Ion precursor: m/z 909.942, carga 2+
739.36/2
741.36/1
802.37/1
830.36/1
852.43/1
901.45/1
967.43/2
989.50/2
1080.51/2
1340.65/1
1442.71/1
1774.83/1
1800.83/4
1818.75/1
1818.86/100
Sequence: TSSTTSQHHIMGVYNR [90%]
Chemical formula: C75H119N25O26S
Calculated mass: 1817.8479 Da
Explained intensity: 92%
Cleavages seen: 4 of 15
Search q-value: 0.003
Species: Caulobacter vibrioides
Precursor neutral mass: 1817.869 Da
Peptide ends: one end was not made by the enzyme
Matched peaks:
739.36	y6+
802.37	a8+
830.36	b8+
852.43	y7+
967.43	b9+
989.50	y8+
1080.51	b10+
1442.71	y12+
1818.86	precursor+

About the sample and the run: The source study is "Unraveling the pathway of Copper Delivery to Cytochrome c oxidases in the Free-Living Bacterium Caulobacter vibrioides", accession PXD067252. The sample material stems from Caulobacter vibrioides NA1000. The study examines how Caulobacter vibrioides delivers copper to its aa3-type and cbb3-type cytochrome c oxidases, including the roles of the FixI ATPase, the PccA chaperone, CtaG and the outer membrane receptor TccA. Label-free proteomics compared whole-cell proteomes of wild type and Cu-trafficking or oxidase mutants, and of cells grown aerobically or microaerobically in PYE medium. Conditions of this sample: strain: NA1000; material: whole cells. Cleaved with trypsin. Which instrument? timsTOF Pro.